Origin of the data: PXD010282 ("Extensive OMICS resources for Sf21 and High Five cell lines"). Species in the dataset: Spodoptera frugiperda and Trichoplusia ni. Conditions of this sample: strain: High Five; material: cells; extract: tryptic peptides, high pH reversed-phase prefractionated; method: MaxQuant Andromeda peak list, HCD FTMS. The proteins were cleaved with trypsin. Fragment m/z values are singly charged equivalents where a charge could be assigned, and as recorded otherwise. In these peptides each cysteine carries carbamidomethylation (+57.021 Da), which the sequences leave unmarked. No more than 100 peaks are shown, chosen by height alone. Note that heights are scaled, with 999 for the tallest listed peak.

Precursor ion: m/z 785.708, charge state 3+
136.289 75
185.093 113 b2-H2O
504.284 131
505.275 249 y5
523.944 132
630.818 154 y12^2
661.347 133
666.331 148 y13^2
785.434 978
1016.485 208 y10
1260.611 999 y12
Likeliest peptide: TTTTTTVM[Oxidation]GNAPFGSMVHGATTR
Confidence: 60%
Next best: something unlisted (40%)